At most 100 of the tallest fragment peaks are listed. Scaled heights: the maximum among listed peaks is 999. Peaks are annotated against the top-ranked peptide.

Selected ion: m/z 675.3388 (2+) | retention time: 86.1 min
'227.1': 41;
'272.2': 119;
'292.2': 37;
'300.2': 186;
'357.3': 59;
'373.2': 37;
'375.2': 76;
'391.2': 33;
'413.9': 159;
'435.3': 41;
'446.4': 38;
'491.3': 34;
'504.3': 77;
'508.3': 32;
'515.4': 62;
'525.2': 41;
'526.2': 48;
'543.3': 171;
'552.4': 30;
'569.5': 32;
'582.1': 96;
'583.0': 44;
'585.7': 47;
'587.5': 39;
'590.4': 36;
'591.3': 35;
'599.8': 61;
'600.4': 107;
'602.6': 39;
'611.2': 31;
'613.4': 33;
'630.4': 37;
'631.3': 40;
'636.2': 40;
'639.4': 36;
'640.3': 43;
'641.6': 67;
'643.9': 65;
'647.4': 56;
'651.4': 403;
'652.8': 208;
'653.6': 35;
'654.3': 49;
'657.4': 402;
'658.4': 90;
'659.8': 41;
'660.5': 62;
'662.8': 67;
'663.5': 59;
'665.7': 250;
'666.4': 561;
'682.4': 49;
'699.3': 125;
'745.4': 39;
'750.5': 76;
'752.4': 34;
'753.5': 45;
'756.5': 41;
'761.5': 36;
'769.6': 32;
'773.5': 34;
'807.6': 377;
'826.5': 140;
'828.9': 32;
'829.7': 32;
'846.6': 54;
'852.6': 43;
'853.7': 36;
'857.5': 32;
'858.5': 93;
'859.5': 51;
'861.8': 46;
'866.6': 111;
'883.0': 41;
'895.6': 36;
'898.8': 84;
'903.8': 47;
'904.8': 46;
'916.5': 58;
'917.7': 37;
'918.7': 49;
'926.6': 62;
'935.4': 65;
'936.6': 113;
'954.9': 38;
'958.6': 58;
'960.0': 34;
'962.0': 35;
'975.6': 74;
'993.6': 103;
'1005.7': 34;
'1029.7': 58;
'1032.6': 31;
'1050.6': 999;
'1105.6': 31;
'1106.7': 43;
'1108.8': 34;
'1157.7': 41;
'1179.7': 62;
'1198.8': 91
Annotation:
y3 +SIR	375.2
y4 +E	504.3
y5 +F	651.4
y6 +V	750.5
y7 +G	807.6
y8 +E	936.6
y9 +G	993.6
y10 +G	1050.6
y11 +E	1179.7
b2 +[Carbamidomethyl]-LE	300.2
b5 +GGE	543.3
b6 +G	600.4
b7 +V	699.3
b8 +F	846.6
y10-H2O	1032.6
a2	272.2
a5	515.4
precursor-H2O++	666.4
Match: [Carbamidomethyl]-LEGGEGVFESIR (fairly confident, 85%)
Modifications: carbamidomethylation on the N-terminus
Molecular formula: C58H92N16O21
Precursor error: +0.6 ppm
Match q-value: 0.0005
From protein: 3-methyl-2-oxobutanoate hydroxymethyltransferase (panB, P52996)
Neutral mass: 1348.663 Da
Residues the ladder does not order: S10-R12

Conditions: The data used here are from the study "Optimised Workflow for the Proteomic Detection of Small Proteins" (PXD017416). The origin of the sample is Bacillus subtilis subsp. subtilis str. 168. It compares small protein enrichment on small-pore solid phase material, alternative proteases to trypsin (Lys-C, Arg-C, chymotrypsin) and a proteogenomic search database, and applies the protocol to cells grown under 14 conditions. Recorded for this sample: strain: 168 trp+; material: cells; extract: trypsin digest; method: LTQ Orbitrap Elite, CID. Digestion of the proteins employed trypsin. Peptides were fragmented with CID. Fragment masses are of low resolution, good to about 0.5 m/z.